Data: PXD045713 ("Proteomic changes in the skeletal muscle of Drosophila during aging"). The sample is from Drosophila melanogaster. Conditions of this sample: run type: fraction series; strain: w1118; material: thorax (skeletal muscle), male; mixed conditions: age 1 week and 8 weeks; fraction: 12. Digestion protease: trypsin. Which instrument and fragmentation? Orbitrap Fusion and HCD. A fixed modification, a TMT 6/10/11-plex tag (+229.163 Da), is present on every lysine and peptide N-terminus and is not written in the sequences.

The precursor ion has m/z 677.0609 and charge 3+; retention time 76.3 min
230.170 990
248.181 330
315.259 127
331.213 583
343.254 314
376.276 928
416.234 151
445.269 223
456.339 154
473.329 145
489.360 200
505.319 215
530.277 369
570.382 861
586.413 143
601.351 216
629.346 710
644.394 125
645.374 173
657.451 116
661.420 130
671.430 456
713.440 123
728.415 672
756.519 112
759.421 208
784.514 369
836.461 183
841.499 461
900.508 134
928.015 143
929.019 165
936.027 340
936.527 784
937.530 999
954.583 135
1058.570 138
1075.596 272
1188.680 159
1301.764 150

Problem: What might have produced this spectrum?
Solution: GENVVLLGEIDREK
P(correct): 99%

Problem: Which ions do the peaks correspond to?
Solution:
230.170  whole tag
331.213  y3(2+)
376.276  y1
416.234  b2
445.269  y5(2+)
505.319  y2
530.277  b3
601.351  a4
629.346  b4
644.394  y3-NH3
661.420  y3
728.415  b5
759.421  y4-NH3
841.499  b6
954.583  b7
1058.570  y7-NH3
1075.596  y7
1188.680  y8
1301.764  y9

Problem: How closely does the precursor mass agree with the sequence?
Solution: Using the theoretical m/z of 677.0613, one obtains an error of -0.6 ppm.

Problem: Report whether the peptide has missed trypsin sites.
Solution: 1 altogether: after R12.